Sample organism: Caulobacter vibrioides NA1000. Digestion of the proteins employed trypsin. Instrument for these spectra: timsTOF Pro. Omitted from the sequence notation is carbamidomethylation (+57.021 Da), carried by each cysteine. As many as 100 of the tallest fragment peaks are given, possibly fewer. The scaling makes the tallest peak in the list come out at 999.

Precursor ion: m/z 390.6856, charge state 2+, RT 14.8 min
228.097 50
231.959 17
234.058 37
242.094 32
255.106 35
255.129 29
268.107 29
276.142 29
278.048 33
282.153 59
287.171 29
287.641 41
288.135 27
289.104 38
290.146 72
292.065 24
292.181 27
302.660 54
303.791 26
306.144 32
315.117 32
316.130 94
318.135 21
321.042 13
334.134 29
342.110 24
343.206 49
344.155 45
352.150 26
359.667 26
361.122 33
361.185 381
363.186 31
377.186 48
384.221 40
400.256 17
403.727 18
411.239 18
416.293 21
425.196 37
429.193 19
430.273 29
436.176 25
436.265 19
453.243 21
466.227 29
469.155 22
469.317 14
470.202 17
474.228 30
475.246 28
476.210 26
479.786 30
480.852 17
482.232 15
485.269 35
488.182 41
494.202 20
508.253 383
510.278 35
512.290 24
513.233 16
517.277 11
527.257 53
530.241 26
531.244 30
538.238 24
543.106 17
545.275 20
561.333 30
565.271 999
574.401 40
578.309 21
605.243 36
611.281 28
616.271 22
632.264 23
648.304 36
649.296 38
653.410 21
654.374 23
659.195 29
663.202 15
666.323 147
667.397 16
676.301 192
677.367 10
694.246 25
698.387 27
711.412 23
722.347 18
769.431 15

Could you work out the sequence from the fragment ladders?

The precursor has m/z 390.6856 and charge 2+, which gives a neutral mass of 779.357 Da.

y-ion series, C-terminus onward, starting at 19.018 (water plus a proton):
y2 290.146: +271.128 = a mass that would fit D + R
y3 361.185: +71.039 = A
y4 508.253: +147.068 = F
y5 565.271: +57.018 = G
y6 666.323: +101.052 = T
MH+ exceeds the last y ion by 114.04, corresponding to N

So far the sequence reads NTGFA<gap 271.128>, with masses in place of the unread parts.

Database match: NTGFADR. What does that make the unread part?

The gap of 271.128 is DR, calculated 271.128.
Calculated mass 779.356 Da; observed 779.357 Da.

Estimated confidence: 99%
Matched peaks: 565.271 -> y5; 508.253 -> y4; 361.185 -> y3; 666.323 -> y6; 290.146 -> y2; 377.186 -> int TGFA; 344.155 -> y3-NH3; 649.296 -> y6-NH3; 648.304 -> y6-H2O; 255.106 -> b3-H2O; 306.144 -> int TGF; 288.135 -> int TGF-H2O